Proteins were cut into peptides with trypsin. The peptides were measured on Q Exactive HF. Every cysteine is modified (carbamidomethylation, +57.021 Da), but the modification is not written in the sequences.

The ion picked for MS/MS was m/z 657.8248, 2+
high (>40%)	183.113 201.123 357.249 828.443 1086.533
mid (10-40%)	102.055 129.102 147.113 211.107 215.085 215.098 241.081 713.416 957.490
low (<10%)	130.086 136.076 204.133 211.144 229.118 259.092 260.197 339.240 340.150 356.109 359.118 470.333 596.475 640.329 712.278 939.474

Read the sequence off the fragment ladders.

Converting the precursor at m/z 657.8248 (2+) to neutral mass gives 1313.635 Da.

y-ion ladder, read starting at the C-terminus, from H2O plus a proton (19.018):
y1 147.113: +128.095 = K
y2 260.197: +113.084 = L/I
y3 357.249: +97.052 = P
y4 470.333: +113.084 = L/I
y6 713.416: +243.083 = a gap that fits D + Q, or E + N, or G + W (order open)
y7 828.443: +115.027 = D
y8 957.490: +129.047 = E
y9 1086.533: +129.043 = E
MH+ - last y ion: 228.11 = a gap that fits D + L/I, or E + V, or M + P (order open)

Result: {228.11}EED{243.083}LPLK, incomplete where a mass is shown. Each L may be isoleucine.

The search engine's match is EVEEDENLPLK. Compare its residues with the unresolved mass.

Gap 228.11 -> EV (228.111)
Gap 243.083 -> EN (243.086)
The peptide's calculated mass is 1313.635 Da.

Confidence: confident, 99%
Peak assignments: y3 (357.249) | a2 (201.123) | y7 (828.443) | y9 (1086.533) | y8 (957.490) | y1 (147.113) | b2-18 (211.107) | EE-18 internal (241.081) | a1 (102.055) | y1-18 (129.102) | y6 (713.416) | b2 (229.118) | b3-18 (340.150) | y4 (470.333) | y8-18 (939.474) | y2 (260.197) | y1-17 (130.086) | DEN internal (359.118) | EE internal (259.092) | LP internal (211.144) | y3-18 (339.240)